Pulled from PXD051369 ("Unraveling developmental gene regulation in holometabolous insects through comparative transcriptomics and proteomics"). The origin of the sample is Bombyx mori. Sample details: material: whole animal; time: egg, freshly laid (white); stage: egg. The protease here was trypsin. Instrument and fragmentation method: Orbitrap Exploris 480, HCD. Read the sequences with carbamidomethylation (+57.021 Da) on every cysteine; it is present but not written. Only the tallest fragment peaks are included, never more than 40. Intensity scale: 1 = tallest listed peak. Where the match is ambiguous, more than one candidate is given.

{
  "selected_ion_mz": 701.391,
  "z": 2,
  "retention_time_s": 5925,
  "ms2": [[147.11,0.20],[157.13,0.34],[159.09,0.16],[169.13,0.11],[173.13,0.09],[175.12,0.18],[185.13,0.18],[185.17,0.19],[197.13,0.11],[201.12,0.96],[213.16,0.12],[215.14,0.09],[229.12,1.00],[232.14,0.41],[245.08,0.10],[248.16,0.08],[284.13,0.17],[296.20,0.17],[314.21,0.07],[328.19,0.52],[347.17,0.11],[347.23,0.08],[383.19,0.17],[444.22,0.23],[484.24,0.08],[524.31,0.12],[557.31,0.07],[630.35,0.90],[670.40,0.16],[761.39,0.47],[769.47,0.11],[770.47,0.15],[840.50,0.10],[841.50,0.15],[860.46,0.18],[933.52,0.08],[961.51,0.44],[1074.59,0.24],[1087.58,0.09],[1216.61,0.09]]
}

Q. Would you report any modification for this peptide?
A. No, nothing to report.

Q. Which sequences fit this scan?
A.
1. DIVITVMPGEVTK (confidence 0.99)

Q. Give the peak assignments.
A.
m/z 147.11: y1
m/z 248.16: y2
m/z 347.23: y3
m/z 630.35: y6
m/z 761.39: y7
m/z 860.46: y8
m/z 961.51: y9
m/z 1074.59: y10
m/z 229.12: b2
m/z 328.19: b3
m/z 524.31: b5-H2O
m/z 201.12: a2
m/z 185.17: internal IV-CO
m/z 197.13: internal IT-H2O
m/z 213.16: internal IV
m/z 215.14: internal IT
m/z 284.13: internal PGE
m/z 296.20: internal VIT-H2O
m/z 314.21: internal VIT
m/z 383.19: internal PGEV
m/z 484.24: internal PGEVT

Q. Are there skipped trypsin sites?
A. Missed cleavages: none.